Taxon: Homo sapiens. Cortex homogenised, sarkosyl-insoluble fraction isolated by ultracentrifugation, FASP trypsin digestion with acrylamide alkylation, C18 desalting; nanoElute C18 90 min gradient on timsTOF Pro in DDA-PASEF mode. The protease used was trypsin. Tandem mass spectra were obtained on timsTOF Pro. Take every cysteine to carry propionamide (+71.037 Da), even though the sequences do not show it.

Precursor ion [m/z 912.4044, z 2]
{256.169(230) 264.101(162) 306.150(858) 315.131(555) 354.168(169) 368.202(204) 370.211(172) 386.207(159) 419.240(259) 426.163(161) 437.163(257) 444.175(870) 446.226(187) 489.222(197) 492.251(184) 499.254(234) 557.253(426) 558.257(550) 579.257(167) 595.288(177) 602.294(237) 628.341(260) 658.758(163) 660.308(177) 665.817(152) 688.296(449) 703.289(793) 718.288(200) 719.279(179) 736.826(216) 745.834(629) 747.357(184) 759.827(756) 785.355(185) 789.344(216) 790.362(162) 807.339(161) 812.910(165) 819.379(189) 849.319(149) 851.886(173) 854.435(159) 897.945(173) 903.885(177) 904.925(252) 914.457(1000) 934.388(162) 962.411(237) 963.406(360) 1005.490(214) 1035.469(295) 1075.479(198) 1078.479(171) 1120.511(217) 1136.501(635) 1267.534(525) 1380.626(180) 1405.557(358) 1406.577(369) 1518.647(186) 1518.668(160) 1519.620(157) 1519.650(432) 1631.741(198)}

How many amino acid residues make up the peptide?
Residues: 15.

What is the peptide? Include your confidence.
ADQELMTYSHDNIIC
Certainty: near certain, 99%

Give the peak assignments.
y2 at 306.15 | b3 at 315.13 | y3 at 419.24 | b4-H2O at 426.16 | b4 at 444.18 | b5 at 557.25 | b6 at 688.30 | b12 2+ at 703.29 | b13 2+ at 759.83 | y6 at 785.36 | b7 at 789.34 | y13 2+ at 819.38 | p-NH3 2+ at 903.89 | b8-H2O at 934.39 | y8 at 1035.47 | y9 at 1136.50 | y10 at 1267.53 | y11 at 1380.63 | b12 at 1405.56 | b13 at 1518.65 | b14 at 1631.74

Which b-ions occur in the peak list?
b3, b4, b5, b6, b7, b12, b13 and b14.

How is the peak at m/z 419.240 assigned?
The signal at m/z 419.240 corresponds to y3, namely the last 3 residues (IIC), charge 1+.

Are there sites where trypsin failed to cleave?
Missed sites: 0.

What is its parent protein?
Guanine nucleotide-binding protein G(I)/G(S)/G(T) subunit beta-1 (GNB1, P62873), residues 257 to 271.